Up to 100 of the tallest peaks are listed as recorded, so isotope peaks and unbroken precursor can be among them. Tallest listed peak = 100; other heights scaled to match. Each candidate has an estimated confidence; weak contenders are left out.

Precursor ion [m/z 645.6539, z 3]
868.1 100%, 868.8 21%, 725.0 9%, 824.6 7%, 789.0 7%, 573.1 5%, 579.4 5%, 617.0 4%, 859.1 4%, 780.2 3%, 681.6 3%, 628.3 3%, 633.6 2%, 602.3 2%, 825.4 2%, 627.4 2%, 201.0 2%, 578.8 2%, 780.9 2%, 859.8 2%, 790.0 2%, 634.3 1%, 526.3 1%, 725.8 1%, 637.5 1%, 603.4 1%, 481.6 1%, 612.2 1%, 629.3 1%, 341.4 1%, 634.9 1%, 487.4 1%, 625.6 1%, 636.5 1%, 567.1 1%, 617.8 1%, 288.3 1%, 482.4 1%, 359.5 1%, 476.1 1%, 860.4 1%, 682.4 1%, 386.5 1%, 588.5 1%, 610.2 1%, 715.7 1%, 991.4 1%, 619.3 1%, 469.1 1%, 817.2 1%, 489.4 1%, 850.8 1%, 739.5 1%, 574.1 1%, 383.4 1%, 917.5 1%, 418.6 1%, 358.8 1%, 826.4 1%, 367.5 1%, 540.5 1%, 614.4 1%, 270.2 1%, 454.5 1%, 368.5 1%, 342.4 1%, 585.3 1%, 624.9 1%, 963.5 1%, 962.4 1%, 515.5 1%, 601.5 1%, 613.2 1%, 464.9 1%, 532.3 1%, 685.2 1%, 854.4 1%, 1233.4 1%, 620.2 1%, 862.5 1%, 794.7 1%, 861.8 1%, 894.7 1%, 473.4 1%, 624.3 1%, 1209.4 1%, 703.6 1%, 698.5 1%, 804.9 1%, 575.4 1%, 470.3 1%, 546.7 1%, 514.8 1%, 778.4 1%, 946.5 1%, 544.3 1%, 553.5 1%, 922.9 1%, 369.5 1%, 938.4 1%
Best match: TVSAQSEGNVHSLVSYEK (prob. 0.99)
Modifications: none | Elemental formula: C82H131N23O31 | Theoretical neutral mass: 1933.9381 Da | Mass error: +0.9 ppm | Backbone bonds with an ion: 6 of 17 | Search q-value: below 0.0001 | Residues whose order the peaks leave open: T1-V2, G8-K18
Peak annotations: 579.4 -> y10-H2O++, 617.0 -> y11++, 681.6 -> y12++, 725.0 -> y13++, 789.0 -> y14++, 824.6 -> y15++, 859.1 -> y16-H2O++, 868.1 -> y16++

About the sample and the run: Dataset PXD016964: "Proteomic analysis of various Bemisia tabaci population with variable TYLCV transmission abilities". The sample comes from Bemisia tabaci. Conditions of this sample: material: whole adult insects; medium: cotton seedlings. Digested with trypsin. Spectra from LTQ Orbitrap Velos. MS2 resolution: low (0.5 m/z tolerance).